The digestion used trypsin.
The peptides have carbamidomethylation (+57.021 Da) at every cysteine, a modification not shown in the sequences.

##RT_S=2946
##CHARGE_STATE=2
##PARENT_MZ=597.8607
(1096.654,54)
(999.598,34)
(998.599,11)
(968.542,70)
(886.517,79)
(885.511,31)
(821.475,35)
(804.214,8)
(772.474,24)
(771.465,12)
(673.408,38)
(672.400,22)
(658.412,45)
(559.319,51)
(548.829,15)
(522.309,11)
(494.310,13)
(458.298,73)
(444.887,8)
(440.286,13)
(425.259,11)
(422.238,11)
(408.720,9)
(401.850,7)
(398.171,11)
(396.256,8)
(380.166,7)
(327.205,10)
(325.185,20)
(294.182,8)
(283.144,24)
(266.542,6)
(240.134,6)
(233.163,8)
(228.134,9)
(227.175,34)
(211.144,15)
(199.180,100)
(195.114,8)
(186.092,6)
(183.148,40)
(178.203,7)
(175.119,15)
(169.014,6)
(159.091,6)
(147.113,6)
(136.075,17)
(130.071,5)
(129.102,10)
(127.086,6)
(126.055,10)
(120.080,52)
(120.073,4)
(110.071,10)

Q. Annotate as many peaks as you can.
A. 147.113 -> y1 +K, 458.298 -> y4 +PTI, 658.412 -> y6 +SL, 821.475 -> y7 +Y, 968.542 -> y8 +F, 227.175 -> b2 +LI, 129.102 -> y1-H2O, 440.286 -> y4-H2O, 199.180 -> a2, 398.171 -> int FYS, 120.080 -> imm F, 136.075 -> imm Y

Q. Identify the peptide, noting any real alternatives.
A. LIFYSLPTIK
Estimated probability: 99%

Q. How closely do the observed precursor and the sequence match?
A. The calculated m/z comes out at 597.8603, for an error of +0.7 ppm.